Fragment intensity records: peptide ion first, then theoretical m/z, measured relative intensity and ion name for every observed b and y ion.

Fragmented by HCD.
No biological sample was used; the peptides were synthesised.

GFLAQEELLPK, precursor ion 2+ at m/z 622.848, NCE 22
1098.583 : 2 <b10> / 1040.599 : 20 <y9> / 1001.530 : 43 <b9>
927.515 : 87 <y8> / 888.446 : 22 <b8> / 856.477 : 62 <y7>
775.362 : 4 <b7> / 728.419 : 35 <y6> / 646.320 : 5 <b6>
599.376 : 13 <y5> / 594.337 : 3 <y10++> / 520.803 : 55 <y9++>
517.277 : 9 <b5> / 470.334 : 6 <y4> / 464.261 : 8 <y8++>
428.742 : 8 <y7++> / 389.218 : 27 <b4> / 357.250 : 29 <y3>
318.181 : 64 <b3> / 244.166 : 100 <y2> / 205.097 : 37 <b2>
147.113 : 4 <y1>

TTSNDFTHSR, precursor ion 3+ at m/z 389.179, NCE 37
963.428 : 3 <y8> / 876.396 : 11 <y7> / 762.353 : 36 <y6>
647.326 : 60 <y5> / 500.258 : 100 <y4> / 438.702 : 2 <y7++>
399.210 : 96 <y3> / 381.680 : 5 <y6++> / 324.167 : 6 <y5++>
262.151 : 74 <y2> / 250.632 : 15 <y4++> / 203.103 : 15 <b2>
200.109 : 25 <y3++> / 175.119 : 36 <y1>

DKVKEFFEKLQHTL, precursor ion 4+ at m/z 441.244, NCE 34
1023.515 : 11 <b8> / 1015.557 : 9 <y8> / 894.472 : 8 <b7>
868.489 : 12 <y7> / 747.404 : 15 <b6> / 739.446 : 29 <y6>
710.385 : 12 <y11++> / 646.338 : 27 <y10++> / 632.850 : 5 <b10++>
611.351 : 33 <y5> / 600.335 : 16 <b5> / 581.816 : 24 <y9++>
576.308 : 9 <b9++> / 549.647 : 6 <y13+++> / 544.291 : 27 <b13+++>
510.609 : 24 <b12+++> / 508.282 : 71 <y8++> / 506.949 : 22 <y12+++>
498.267 : 43 <y4> / 473.926 : 12 <y11+++> / 471.293 : 15 <b4>
447.740 : 12 <b7++> / 434.748 : 22 <y7++> / 422.236 : 4 <b10+++>
388.213 : 5 <y9+++> / 374.205 : 15 <b6++> / 370.208 : 53 <y3>
343.198 : 84 <b3> / 306.179 : 10 <y5++> / 300.671 : 28 <b5++>
244.129 : 91 <b2> / 233.150 : 100 <y2> / 132.102 : 86 <y1>

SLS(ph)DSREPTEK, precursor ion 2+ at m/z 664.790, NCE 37
1182.467 : 4 <b10> / 961.458 : 61 <y8> / 846.432 : 94 <y7>
759.400 : 12 <y6> / 603.298 : 11 <y5> / 481.233 : 14 <y8++>
474.256 : 71 <y4> / 423.719 : 73 <y7++> / 377.203 : 17 <y3>
368.122 : 3 <b3> / 276.155 : 48 <y2> / 201.123 : 10 <b2>
147.113 : 100 <y1>

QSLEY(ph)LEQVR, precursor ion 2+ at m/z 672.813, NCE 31
1216.561 : 19 <y9> / 1129.529 : 49 <y8> / 1016.445 : 67 <y7>
943.381 : 1 <b7> / 887.402 : 100 <y6> / 644.373 : 77 <y5>
565.268 : 23 <y8++> / 531.289 : 61 <y4> / 508.726 : 13 <y7++>
458.225 : 3 <b4> / 402.246 : 51 <y3> / 329.182 : 12 <b3>
274.187 : 28 <y2> / 216.098 : 22 <b2> / 175.119 : 38 <y1>

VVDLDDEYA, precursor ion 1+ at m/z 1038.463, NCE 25
949.415 : 65 <b8> / 786.352 : 100 <b7> / 725.299 : 11 <y6>
657.309 : 52 <b6> / 542.282 : 54 <b5> / 427.255 : 19 <b4>
314.171 : 59 <b3> / 199.144 : 16 <b2>